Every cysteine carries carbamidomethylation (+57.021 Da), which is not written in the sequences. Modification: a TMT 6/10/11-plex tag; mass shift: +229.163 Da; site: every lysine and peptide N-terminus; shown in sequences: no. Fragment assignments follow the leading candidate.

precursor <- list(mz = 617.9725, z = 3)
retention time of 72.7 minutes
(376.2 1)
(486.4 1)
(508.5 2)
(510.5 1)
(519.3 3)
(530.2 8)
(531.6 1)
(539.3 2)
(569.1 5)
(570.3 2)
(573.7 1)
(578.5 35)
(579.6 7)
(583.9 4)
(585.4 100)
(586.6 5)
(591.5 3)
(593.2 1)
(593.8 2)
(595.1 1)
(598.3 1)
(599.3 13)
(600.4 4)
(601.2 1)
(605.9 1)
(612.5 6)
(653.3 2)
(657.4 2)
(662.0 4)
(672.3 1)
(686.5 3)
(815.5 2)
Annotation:
519.3 b7²⁺
530.2 b3
539.3 y2
578.5 y7²⁺
583.9 b8²⁺
585.4 p-H3PO4³⁺
599.3 b4-H3PO4
600.4 b4-H3PO4+i
662.0 y8²⁺
686.5 y3
Possible identities:
1. GQDS(+79.97)PSREFYK [0.90]
2. GQDSPS(+79.97)REFYK [0.10]
Molecular formula: C73[13C]8H125N18[15N]2O27P | Theoretical neutral mass: 1850.8970 Da | Precursor mass error: -0.7 ppm | Explained intensity: 77% | Backbone bonds with an ion: 5 of 10 | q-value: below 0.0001 | Protein match: Protocadherin gamma-C5 (Pcdhgc5, Q91XW9) | Taxon: Mus musculus | Observed mass: 1850.896 Da

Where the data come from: Sampled organism(s): Mus musculus. Conditions of this sample: material: striatum; treatment: L-DOPA; extract: phosphopeptide enrichment (Fe-NTA). Digestion: trypsin. The spectra come from Orbitrap Fusion, and fragmentation was by CID. Low-resolution MS/MS; allow 0.5 m/z on fragment masses.